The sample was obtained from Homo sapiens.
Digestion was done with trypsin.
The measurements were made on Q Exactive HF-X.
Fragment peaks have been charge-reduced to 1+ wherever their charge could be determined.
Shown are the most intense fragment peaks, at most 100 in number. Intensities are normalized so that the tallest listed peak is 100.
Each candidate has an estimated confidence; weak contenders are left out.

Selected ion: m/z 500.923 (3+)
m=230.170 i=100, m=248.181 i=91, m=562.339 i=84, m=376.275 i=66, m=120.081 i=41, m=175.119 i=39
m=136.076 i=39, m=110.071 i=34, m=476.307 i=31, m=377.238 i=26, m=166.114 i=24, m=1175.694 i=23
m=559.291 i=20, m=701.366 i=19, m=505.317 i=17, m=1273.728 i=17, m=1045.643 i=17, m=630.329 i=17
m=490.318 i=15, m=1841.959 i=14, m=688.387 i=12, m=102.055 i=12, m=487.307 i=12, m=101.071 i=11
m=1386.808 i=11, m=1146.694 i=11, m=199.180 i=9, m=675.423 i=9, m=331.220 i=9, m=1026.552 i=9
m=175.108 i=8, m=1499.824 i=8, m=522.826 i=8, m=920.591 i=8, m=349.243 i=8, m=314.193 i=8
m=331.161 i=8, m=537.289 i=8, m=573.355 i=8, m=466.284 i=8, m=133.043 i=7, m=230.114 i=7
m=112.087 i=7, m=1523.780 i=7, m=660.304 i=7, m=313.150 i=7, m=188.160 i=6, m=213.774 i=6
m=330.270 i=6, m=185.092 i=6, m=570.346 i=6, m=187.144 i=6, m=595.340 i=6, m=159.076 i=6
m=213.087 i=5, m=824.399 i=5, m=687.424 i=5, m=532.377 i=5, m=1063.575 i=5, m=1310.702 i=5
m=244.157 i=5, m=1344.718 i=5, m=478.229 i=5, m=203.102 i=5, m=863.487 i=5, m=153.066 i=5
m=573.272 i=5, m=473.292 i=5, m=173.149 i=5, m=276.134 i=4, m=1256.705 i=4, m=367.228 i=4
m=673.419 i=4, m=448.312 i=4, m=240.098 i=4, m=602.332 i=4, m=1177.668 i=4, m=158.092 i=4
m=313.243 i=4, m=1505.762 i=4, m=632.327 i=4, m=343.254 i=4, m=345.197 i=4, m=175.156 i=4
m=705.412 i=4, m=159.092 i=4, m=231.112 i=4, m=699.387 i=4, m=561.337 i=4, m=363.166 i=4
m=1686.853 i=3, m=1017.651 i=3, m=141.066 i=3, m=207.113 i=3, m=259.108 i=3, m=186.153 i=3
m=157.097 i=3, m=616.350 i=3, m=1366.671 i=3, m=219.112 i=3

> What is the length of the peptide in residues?
Residue count: 11.

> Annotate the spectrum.
* 376.275 = y1
* 505.317 = y2
* 562.339 = y3
* 675.423 = y4
* 203.102 = b2
* 331.161 = b3
* 478.229 = b4
* 487.307 = y2-H2O
* 244.157 = y2-H2O(2+)
* 185.092 = b2-H2O
* 313.150 = b3-H2O
* 175.108 = a2
* 363.166 = internal QFS
* 101.071 = immonium Q
* 102.055 = immonium E
* 120.081 = immonium F
* 133.043 = immonium C(cam)
* 230.170 = intact tag

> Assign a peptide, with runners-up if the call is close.
TTQFSC[Carbamidomethyl]TLGEK[TMT6plex] - very strong

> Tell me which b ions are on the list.
b2, b3 and b4.